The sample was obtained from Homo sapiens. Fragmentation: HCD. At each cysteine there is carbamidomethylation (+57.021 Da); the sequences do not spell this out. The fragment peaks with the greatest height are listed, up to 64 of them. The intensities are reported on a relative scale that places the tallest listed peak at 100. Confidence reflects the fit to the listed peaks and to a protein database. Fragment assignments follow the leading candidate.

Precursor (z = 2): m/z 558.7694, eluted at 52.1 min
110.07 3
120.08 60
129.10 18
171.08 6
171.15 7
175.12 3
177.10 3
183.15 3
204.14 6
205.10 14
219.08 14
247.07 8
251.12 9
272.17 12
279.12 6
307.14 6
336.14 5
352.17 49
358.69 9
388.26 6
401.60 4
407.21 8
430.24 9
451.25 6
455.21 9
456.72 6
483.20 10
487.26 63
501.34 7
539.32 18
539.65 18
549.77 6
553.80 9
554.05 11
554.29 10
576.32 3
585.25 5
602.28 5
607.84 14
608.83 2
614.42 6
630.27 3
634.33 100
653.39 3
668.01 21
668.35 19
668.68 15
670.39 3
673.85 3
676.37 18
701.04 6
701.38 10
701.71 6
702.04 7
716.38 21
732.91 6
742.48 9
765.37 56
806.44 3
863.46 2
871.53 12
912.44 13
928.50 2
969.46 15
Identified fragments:
y6+ 634.33
y5+ 487.26
Imm-F 120.08
y7+ 765.37
b3+ 352.17
y9+ 969.46
b2+ 205.10
y8+ 912.44
y2+ 272.17
b4+ 483.20
y4+ 430.24
int FM-CO 251.12
a4+ 455.21
int FM 279.12
precursor-H2O++ 549.77
y8++ 456.72
a5+ 602.28
int GFM 336.14
a2+ 177.10
y1+ 175.12
b5+ 630.27
Rank 1: FGFMFGGTPR
ID confidence: high, 99%
Formula: C53H73N13O12S; Bonds covered: 8 of 9; Species: Homo sapiens